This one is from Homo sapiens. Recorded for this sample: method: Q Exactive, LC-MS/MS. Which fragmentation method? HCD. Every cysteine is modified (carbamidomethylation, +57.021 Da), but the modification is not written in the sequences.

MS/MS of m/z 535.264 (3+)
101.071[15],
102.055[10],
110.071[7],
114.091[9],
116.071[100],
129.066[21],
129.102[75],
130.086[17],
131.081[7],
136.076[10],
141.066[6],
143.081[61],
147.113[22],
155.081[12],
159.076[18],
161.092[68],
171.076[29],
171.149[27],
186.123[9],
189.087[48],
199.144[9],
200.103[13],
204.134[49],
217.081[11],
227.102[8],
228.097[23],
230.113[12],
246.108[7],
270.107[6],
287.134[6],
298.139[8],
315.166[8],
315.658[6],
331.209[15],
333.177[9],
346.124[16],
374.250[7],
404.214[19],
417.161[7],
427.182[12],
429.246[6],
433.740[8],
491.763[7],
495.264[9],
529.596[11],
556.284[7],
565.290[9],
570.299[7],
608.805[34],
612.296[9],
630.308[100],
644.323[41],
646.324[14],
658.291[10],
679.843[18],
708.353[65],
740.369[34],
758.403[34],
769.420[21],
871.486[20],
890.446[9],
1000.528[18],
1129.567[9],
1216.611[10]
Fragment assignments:
- 101.071: GA-CO internal
- 102.055: Imm-E
- 129.066: GA internal
- 129.102: y_1-H2O
- 130.086: y_1-NH3
- 131.081: TG-CO internal
- 141.066: TG-H2O internal
- 143.081: AA internal
- 147.113: y_1
- 159.076: TG internal
- 161.092: a_2
- 171.076: b_2-H2O
- 186.123: y_2-H2O
- 189.087: b_2
- 200.103: GAA internal
- 204.134: y_2
- 217.081: SE internal
- 227.102: PE internal
- 228.097: b_3-H2O
- 230.113: TGA internal
- 246.108: b_3
- 287.134: GAAS internal
- 298.139: PEA internal
- 315.166: y_3-H2O
- 315.658: y_6++
- 333.177: y_3
- 346.124: SEE internal
- 404.214: y_4
- 417.161: ASEE internal
- 427.182: PEAE internal
- 491.763: y_9-H2O++
- 556.284: y_10-H2O++
- 565.290: y_10++
- 608.805: y_11++
- 612.296: y_6-H2O
- 630.308: y_6
- 644.323: y_12++
- 679.843: y_13++
- 708.353: y_14++
- 758.403: y_7
- 871.486: y_8
- 1000.528: y_9
- 1129.567: y_10
- 1216.611: y_11
Rank 1: STGAASEELKPEAEGK 99%
Modified residues: none
Intensity explained: 75%
Precursor neutral mass: 1602.770 Da
Residues whose order the peaks leave open: S1-T2, P11-E12